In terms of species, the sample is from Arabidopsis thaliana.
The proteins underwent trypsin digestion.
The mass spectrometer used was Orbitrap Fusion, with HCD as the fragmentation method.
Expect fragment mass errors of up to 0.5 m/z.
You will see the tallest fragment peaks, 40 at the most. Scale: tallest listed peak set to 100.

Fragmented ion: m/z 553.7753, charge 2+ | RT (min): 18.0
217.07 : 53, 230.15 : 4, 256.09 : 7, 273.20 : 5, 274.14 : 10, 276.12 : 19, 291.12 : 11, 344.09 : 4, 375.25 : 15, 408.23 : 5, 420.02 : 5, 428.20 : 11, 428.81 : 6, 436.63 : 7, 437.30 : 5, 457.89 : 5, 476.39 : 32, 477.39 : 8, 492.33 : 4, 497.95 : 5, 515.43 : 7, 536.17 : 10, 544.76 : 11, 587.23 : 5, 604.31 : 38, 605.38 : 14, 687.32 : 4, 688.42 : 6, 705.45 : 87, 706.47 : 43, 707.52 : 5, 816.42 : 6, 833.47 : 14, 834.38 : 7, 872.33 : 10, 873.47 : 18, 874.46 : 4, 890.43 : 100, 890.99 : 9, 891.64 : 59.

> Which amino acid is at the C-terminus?
R (arginine).

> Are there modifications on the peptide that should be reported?
Negative.

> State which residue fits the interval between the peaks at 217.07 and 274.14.
The two peaks differ by 57.07; this matches glycine (G), residue mass 57.02.

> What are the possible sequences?
SEGQTQTVTR (confidence 99%)

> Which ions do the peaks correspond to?
b2+ (217.07), b3-H2O+ (256.09), b3+ (274.14), y2+ (276.12), y3+ (375.25), y4+ (476.39), y4+ isotope (477.39), p-H2O++ (544.76), y5-NH3+ (587.23), y5+ (604.31), y5+ isotope (605.38), y6-H2O+ (687.32), y6-NH3+ (688.42), y6+ (705.45), y6+ isotope (706.47), y7-NH3+ (816.42), y7+ (833.47), y7+ isotope (834.38), y8-NH3+ (873.47), y8-NH3+ isotope (874.46), y8+ (890.43)

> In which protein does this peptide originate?
(thale cress) hypothetical protein (AXX17_At1g50880, A0A178WKB3), residues 70 to 79; it is shared, with other genes numbering 1.

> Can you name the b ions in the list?
b2 and b3.

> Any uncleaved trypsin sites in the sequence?
None.

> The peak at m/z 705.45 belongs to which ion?
m/z: 705.45 | Ion: y6+ | Description: the last 6 residues (TQTVTR), charge 1+